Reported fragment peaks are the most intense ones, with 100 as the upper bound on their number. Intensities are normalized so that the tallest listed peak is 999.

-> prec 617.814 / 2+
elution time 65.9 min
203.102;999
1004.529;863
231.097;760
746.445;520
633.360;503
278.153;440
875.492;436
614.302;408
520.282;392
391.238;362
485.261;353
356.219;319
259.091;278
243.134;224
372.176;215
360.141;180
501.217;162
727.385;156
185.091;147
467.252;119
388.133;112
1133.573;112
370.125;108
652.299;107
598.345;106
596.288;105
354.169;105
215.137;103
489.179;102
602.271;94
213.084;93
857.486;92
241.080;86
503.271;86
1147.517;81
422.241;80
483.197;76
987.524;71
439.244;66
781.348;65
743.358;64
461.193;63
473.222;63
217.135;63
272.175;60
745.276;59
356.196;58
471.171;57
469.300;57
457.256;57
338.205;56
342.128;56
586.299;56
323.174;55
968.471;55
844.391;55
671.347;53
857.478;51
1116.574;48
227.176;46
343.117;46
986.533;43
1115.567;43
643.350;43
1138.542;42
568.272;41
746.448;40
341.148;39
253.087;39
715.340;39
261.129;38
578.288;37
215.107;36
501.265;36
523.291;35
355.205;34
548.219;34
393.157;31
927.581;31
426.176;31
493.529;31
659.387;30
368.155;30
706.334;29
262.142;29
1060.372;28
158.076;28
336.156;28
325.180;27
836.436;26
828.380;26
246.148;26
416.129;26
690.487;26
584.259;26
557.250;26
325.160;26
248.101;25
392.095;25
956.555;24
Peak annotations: 278.153 [y2 +MK] | 391.238 [y3 +I] | 520.282 [y4 +E] | 633.360 [y5 +L] | 746.448 [y6 +L] | 875.492 [y7 +E] | 1004.529 [y8 +E] | 1133.573 [y9 +E] | 231.097 [b2 +TE] | 360.141 [b3 +E] | 489.179 [b4 +E] | 602.271 [b5 +L] | 715.340 [b6 +L] | 844.391 [b7 +E] | 261.129 [y2-NH3] | 857.478 [y7-H2O] | 986.533 [y8-H2O] | 987.524 [y8-NH3] | 1115.567 [y9-H2O] | 213.084 [b2-H2O] | 342.128 [b3-H2O] | 471.171 [b4-H2O] | 584.259 [b5-H2O] | 203.102 [a2] | 215.137 [int EL-CO] | 227.176 [int LL] | 241.080 [int EE-H2O] | 243.134 [int EL] | 259.091 [int EE] | 338.205 [int ELL-H2O] | 356.219 [int ELL] | 370.125 [int EEE-H2O] | 372.176 [int EEL] | 388.133 [int EEE] | 469.300 [int LLEI] | 485.261 [int EELL] | 501.217 [int EEEL] | 1116.574 [y9-H2O isotope]
Putative IDs:
1) TEEELLEIMK 0.99
Modifications: none
Monoisotopic mass: 1233.6163 Da
Backbone bonds with an ion: 8 of 9
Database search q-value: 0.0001
Taxon: Rattus norvegicus

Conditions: Taxonomy: Rattus norvegicus. Sample details: strain: Sprague-Dawley; material: liver tissue. Enzyme used for proteolysis: trypsin. MS used: impact II.